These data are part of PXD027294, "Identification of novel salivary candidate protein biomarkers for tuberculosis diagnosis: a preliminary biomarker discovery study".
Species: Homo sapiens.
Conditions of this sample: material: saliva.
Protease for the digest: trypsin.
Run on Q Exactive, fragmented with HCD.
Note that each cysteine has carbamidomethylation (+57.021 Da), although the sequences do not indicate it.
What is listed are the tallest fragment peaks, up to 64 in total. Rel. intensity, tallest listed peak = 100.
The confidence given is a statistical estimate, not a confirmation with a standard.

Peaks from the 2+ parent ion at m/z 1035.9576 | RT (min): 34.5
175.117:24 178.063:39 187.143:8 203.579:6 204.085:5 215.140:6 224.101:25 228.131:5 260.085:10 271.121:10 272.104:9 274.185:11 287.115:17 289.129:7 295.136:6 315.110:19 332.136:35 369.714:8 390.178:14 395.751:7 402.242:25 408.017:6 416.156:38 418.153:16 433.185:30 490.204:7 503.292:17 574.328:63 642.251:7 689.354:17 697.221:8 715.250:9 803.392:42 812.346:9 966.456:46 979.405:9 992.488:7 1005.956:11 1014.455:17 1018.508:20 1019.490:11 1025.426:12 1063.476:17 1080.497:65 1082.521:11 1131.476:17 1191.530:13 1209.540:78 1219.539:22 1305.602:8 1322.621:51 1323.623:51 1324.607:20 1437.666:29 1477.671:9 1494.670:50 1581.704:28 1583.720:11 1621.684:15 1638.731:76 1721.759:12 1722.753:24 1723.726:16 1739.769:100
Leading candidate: CK[+43.0058]TGSGDIENYNDATQVR
Probability: 80%
Also possible: [+43.0058]-CKTGSGDIENYNDATQVR 5%
Observed mass: 2069.901 Da
Fragment annotation under the best match: 175.117 -> y1, 228.131 -> int(QV), 260.085 -> int(SGD), 274.185 -> y2, 315.110 -> b2-NH3, 332.136 -> b2, 402.242 -> y3, 416.156 -> b3-NH3, 433.185 -> b3, 490.204 -> b4, 503.292 -> y4, 574.328 -> y5, 689.354 -> y6, 803.392 -> y7, 966.456 -> y8, 1063.476 -> y9-NH3, 1080.497 -> y9, 1191.530 -> y10-H2O, 1209.540 -> y10, 1305.602 -> y11-NH3, 1322.621 -> y11, 1323.623 -> y11 13C, 1494.670 -> y13, 1581.704 -> y14, 1621.684 -> y15-NH3, 1638.731 -> y15, 1721.759 -> y16-H2O, 1722.753 -> y16-NH3, 1739.769 -> y16